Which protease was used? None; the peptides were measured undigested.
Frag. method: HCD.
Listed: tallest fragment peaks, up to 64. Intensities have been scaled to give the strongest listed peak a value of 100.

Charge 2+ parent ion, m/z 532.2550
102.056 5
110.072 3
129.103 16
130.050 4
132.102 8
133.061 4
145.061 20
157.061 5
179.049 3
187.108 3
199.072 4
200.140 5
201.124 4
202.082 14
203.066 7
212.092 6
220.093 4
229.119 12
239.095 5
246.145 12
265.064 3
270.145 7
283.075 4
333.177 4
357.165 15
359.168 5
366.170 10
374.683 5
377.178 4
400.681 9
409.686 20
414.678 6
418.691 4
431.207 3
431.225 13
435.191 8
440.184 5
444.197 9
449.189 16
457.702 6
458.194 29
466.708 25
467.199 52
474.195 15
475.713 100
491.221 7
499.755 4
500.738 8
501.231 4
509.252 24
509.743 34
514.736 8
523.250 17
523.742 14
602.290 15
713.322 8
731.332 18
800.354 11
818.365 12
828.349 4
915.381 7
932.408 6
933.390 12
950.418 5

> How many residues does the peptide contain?
9 residues long.

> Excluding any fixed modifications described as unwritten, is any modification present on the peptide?
No, none.

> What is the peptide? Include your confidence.
SDRDKESNI, 0.99

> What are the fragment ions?
b8-NH3 2+	458.194
b8 2+	466.708
b7 2+	409.686
b6	731.332
p-H2O 2+	523.250
b5	602.290
b4	474.195
b6-H2O 2+	357.165
internal-SN	202.082
p-NH3 2+	523.742
y7 2+	431.225
y2	246.145
b7	818.365
y2-NH3	229.119
b7-H2O	800.354
b6 2+	366.170
b7-H2O 2+	400.681
y1	132.102
b6-H2O	713.322
b8-NH3	915.381
b2	203.066
b8	932.408
b8-H2O 2+	457.702
b3	359.168
Imm-E	102.056
y3	333.177

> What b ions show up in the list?
b2, b3, b4, b5, b6, b7 and b8.